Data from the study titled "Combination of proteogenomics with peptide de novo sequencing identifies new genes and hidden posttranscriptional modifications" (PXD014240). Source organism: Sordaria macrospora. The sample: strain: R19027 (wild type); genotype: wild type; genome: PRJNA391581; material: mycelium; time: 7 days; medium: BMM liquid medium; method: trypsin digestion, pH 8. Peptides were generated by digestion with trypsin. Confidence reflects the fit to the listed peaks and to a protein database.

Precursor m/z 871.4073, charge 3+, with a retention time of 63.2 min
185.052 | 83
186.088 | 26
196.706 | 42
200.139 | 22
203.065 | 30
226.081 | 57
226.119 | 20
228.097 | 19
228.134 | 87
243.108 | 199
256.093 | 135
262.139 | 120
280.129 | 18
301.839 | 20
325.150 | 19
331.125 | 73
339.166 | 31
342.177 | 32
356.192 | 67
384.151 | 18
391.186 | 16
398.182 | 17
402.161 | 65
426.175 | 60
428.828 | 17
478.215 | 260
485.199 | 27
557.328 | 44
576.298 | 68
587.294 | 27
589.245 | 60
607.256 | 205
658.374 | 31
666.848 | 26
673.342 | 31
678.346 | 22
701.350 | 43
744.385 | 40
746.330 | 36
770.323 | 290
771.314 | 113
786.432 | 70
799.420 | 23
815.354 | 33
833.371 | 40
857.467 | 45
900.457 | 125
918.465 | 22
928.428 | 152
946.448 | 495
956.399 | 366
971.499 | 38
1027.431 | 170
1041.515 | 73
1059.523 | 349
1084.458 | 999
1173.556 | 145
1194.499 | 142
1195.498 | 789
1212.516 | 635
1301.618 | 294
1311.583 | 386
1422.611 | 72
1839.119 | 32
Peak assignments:
* 186.09 = int. QG
* 200.14 = int. IN-CO
* 203.07 = b2
* 228.13 = int. IN
* 243.11 = int. NQ
* 256.09 = b3-H2O
* 262.14 = y2
* 331.13 = b4
* 342.18 = int. NQV
* 356.19 = int. INQ
* 384.15 = b5-H2O
* 391.19 = y3
* 402.16 = b5
* 478.22 = y4
* 485.20 = b6-H2O
* 587.29 = b12++
* 589.25 = y5-H2O
* 607.26 = y5
* 746.33 = b8
* 770.32 = y6
* 815.35 = b9-H2O
* 833.37 = b9
* 928.43 = b10-H2O
* 946.45 = b10
* 956.40 = y7
* 1027.43 = y8
* 1041.52 = b11-H2O
* 1059.52 = b11
* 1084.46 = y9
* 1194.50 = y10-H2O
* 1195.50 = y10-NH3
* 1212.52 = y10
* 1301.62 = b13
* 1311.58 = y11
* 1422.61 = y12-NH3
Sequence: DSAGATKDSLINQVQGAWYESEDK
Certainty: near certain
Alternative assignments: none
PTMs: none
Molecular formula: C111H170N30O43
Calculated mass: 2611.2038 Da
Explained intensity: 84%
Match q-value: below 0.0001
Protein: MSC1 protein (SMACR_07332, A0A8S8ZCX6)
Location: 93-116
Organism: Sordaria macrospora
Measured neutral mass: 2611.200 Da
Order taken from the database: D1-S2, A3-G4, T6-D8, D23-K24